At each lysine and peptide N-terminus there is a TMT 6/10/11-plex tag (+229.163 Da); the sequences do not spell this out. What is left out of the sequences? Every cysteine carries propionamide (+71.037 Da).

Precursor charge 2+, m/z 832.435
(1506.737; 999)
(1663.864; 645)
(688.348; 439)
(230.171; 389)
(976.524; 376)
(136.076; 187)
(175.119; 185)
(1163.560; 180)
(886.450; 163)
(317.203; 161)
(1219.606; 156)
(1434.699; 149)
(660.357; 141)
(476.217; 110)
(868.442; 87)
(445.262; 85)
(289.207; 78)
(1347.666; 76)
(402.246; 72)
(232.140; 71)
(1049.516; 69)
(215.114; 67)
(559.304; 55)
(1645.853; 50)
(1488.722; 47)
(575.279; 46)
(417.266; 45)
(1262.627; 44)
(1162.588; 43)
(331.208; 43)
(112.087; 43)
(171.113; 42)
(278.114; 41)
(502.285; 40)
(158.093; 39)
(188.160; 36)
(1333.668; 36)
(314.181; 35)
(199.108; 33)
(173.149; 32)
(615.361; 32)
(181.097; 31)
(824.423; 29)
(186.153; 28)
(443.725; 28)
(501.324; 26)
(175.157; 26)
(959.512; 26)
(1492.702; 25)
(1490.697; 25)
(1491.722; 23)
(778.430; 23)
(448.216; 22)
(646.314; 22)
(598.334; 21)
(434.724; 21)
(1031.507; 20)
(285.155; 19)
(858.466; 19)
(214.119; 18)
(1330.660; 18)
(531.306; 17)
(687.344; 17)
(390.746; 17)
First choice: SQGGEPTYNVAVGR, probability 99%
Mods: only the fixed ones
Molecular formula: C68[13C]4H115N20[15N]O24
Monoisotopic mass: 1662.8528 Da
Backbone bonds with an ion: 12 of 13
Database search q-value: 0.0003
Protein match: Profilin-2 (Pfn2, Q9JJV2)
Taxon: Mus musculus
Peak assignments: 1663.864 is p, 688.348 is b5, 230.171 is cleaved tag, 976.524 is y9, 136.076 is Imm-Y, 175.119 is y1, 1163.560 is b9, 886.450 is b7, 317.203 is b1, 1219.606 is y12, 660.357 is a5, 476.217 is int PTYN, 868.442 is b7-H2O, 445.262 is b2, 289.207 is a1, 1347.666 is y13, 402.246 is y4, 232.140 is y2, 1049.516 is b8, 215.114 is y2-NH3, 559.304 is b4, 417.266 is a2, 1262.627 is b10, 1162.588 is y11, 331.208 is y3, 112.087 is Imm-R-NH3, 171.113 is int VA, 278.114 is int YN, 502.285 is b3, 158.093 is y1-NH3, 1333.668 is b11, 314.181 is y3-NH3, 199.108 is int PT, 615.361 is y6, 181.097 is int PT-H2O, 501.324 is y5, 959.512 is y9-NH3, 778.430 is y7, 598.334 is y6-NH3, 1031.507 is b8-H2O, 285.155 is int NVA, 214.119 is int NV, 1330.660 is y13-NH3

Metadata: The sample comes from Mus musculus. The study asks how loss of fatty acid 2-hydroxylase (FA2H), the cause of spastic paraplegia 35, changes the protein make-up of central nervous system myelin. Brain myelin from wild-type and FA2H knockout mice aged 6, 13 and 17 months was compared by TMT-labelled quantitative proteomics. Conditions of this sample: material: brain myelin; mixed conditions: wild type and FA2H knockout at 6, 13 and 17 months. The proteins had been digested by trypsin. MS instrument: LTQ Orbitrap Velos. Where isotope peaks gave a fragment's charge, it was converted to its singly charged m/z.